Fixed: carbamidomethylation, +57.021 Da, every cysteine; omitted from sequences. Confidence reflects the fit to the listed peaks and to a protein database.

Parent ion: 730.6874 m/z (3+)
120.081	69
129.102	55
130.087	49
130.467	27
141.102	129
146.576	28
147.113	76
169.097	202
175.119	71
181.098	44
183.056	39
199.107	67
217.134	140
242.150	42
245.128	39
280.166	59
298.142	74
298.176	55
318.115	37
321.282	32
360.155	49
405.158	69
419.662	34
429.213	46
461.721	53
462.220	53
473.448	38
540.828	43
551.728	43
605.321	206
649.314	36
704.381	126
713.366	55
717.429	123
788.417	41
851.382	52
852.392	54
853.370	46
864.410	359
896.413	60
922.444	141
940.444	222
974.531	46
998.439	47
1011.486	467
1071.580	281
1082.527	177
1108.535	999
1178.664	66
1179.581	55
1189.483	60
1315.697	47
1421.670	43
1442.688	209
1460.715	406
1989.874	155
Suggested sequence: APPPLESM(+15.99)TAAPFCVTDELK, good
Modifications: oxidation on M8
Precursor error: +0.9 ppm
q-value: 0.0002
From protein: E3 ubiquitin-protein ligase RNF25 (LOC113501800, A0A7E5WEL0)
Organism: Trichoplusia ni
Labelled peaks: y9 (1108.535), b10 (1011.486), y7 (864.410), b9 (940.444), b6 (605.321), b2 (169.097), b11 (1082.527), b9-H2O (922.444), internal PF-CO (217.134), a2 (141.102), y6 (704.381), y1 (147.113), immonium F (120.081), internal PFC (405.158), b12 (1179.581), y1-H2O (129.102), y1-NH3 (130.087), internal PF (245.128)

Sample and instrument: Species listed for the study: Spodoptera frugiperda and Trichoplusia ni. The sample: strain: High Five; material: cells; extract: tryptic peptides, high pH reversed-phase prefractionated; method: MaxQuant Andromeda peak list, HCD FTMS. Enzymatic digestion was performed using trypsin. The peak lists were processed by MaxQuant, which moves fragments of known charge to their 1+ m/z.